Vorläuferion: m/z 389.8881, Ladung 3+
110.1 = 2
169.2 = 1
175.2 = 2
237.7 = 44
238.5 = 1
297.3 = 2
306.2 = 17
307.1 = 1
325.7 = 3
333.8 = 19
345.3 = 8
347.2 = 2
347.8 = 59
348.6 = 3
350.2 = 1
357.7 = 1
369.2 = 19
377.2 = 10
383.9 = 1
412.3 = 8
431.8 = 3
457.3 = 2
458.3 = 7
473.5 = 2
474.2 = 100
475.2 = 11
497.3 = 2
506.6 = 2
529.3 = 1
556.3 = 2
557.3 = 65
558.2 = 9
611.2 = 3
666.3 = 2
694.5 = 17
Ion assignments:
y1	175.2
y2	306.2
y3	377.2
y4	474.2
y5	611.2
y7^2+	412.3
b1	345.3
b2	458.3
b3	557.3
b4	694.5
b4^2+	347.8
b6^2+	431.8
b7^2+	497.3
y4-NH3	457.3
y5-H2O^2+	297.3
y4^2+ or y6^3+	237.7
y4 M+1	475.2
b3 M+1	558.2
Possible identities:
* (tmt)-DIVHPAMR, high
Elemental formula: C48[13C]4H87N14[15N]O13S | Intensity explained: 85% | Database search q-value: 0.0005 | Protein match: T-complex protein 1 subunit gamma (PAPYR_254, A0ABQ8UV95) | Order not fixed by the main ion series: none

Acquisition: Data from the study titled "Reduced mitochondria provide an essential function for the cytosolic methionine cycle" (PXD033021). The sample derives from Paratrimastix pyriformis. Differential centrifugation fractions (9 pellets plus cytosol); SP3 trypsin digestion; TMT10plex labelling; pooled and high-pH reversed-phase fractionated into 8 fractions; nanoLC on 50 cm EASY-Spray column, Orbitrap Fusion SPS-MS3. The sample: material: cells; tmt channels: differential centrifugation subcellular fractions (LOPIT). Cleaved with trypsin. Spectra from Orbitrap Fusion, fragmentation method CID. MS2 resolution: low (0.5 m/z tolerance).